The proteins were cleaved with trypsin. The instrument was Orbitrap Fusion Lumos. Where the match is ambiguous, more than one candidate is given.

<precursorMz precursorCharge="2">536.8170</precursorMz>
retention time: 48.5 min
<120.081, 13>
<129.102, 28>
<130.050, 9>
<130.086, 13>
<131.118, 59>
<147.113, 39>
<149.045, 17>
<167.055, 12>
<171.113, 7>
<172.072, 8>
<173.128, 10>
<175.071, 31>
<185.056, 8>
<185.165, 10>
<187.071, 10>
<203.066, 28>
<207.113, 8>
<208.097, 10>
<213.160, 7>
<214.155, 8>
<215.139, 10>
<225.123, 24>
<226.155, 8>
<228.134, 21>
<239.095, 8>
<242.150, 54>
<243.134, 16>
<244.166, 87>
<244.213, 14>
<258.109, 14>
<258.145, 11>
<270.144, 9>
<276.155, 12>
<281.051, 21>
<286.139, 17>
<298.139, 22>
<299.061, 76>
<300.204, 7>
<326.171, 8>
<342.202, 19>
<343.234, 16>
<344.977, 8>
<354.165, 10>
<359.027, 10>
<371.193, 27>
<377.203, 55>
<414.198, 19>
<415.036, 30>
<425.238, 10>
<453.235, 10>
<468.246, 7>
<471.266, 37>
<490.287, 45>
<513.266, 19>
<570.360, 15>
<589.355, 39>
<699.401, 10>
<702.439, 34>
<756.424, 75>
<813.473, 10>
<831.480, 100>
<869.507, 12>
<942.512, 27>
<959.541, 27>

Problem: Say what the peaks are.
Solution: 147.113 is y1, 276.155 is y2, 377.203 is y3, 490.287 is y4, 589.355 is y5, 702.439 is y6, 831.480 is y7, 959.541 is y8, 242.150 is b2, 371.193 is b3, 129.102 is y1-18, 130.086 is y1-17, 258.145 is y2-18, 813.473 is y7-18, 942.512 is y8-17, 471.266 is y8-18^2+, 225.123 is b2-17, 354.165 is b3-17, 214.155 is a2, 342.202 is int. EIV

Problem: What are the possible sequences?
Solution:
#1 IQEIVITEK 0.99
Looks chimeric with: DSLGEVQVPK [z=2] - 203.066 is b2, 244.166 is y2, 343.234 is y3, 570.360 is y5, 699.401 is y6, 756.424 is y7, 869.507 is y8